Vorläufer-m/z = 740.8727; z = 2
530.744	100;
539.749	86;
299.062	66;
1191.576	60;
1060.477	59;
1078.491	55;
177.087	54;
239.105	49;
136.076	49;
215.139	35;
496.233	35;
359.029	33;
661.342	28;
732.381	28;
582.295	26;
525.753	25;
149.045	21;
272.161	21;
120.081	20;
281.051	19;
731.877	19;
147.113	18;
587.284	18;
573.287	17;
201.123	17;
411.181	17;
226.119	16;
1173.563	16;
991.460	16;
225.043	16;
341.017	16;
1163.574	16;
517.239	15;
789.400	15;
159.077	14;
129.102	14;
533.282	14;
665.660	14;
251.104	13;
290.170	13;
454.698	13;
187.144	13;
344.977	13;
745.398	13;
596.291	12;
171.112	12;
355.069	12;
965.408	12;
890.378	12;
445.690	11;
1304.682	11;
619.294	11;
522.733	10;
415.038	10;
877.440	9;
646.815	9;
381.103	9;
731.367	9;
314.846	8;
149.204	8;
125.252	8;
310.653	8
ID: IGPQHQAGSDSLLTG [confident, 99%]
PTMs: none
Molecular formula: C62H101N19O23
Calculated mass: 1479.7318 Da
Precursor mass error: -0.6 ppm
From protein: CCR4-NOT transcription complex subunit 7 (CNOT7, Q9UIV1)
Location: 221-235
Species: Homo sapiens
Cleavage: one end was not made by the enzyme
Order not shown by the fragments: I1-G2, P3-H5, S9-D10, T14-G15
Annotated peaks: 159.077 y(2)-H2O+, 171.112 b(2)+, 177.087 y(2)+, 187.144 int LT-CO, 201.123 int SL, 215.139 int LT, 226.119 int PQ, 272.161 y(3)-H2O+, 290.170 y(3)+, 496.233 b(10)++, 530.744 b(11)-H2O++, 533.282 b(5)+, 539.749 b(11)++, 587.284 b(12)-H2O++, 596.291 b(12)++, 619.294 int PQHQAG, 646.815 y(13)-H2O++, 661.342 b(6)+, 732.381 b(7)+, 789.400 b(8)+, 991.460 b(10)+, 1060.477 b(11)-H2O+, 1078.491 b(11)+, 1163.574 a(12)+, 1173.563 b(12)-H2O+, 1191.576 b(12)+

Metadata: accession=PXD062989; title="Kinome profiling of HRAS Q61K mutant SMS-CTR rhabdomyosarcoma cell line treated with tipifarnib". Species of origin: Homo sapiens. Conditions of this sample: strain: SMS-CTR; material: rhabdomyosarcoma cell line; genotype: HRAS Q61K mutant; extract: multiplexed kinase inhibitor bead enrichment. Proteolysis: trypsin. The instrument in this experiment was Q Exactive HF; ions were fragmented by HCD.